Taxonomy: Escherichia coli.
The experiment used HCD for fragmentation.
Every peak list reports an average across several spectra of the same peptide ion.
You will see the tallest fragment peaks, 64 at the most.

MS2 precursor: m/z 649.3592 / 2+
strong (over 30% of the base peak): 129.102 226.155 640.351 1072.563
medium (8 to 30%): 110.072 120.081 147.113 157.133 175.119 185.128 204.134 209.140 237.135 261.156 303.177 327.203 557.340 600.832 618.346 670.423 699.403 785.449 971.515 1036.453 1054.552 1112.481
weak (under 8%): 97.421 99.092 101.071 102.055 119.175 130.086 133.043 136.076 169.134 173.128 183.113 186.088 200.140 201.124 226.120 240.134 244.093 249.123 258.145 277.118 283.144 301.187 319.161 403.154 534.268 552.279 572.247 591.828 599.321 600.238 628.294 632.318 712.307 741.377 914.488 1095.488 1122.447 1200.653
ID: PKTGEDIPITAR
Match confidence: almost certain
Alternative assignments: none close
Protein: Integration host factor subunit alpha (ihfA, P0A6X7) | Species: Escherichia coli | Order not fixed by the main ion series: P8-A11
Matched peaks: {"102.055": "immonium E", "175.119": "y1", "226.155": "b2", "327.203": "b3", "557.340": "y5", "591.828": "y11-H2O^2+", "600.832": "y11^2+", "628.294": "b6", "640.351": "parent-H2O^2+", "670.423": "y6", "741.377": "b7", "785.449": "y7", "914.488": "y8", "971.515": "y9", "1054.552": "y10-H2O", "1072.563": "y10", "1200.653": "y11"}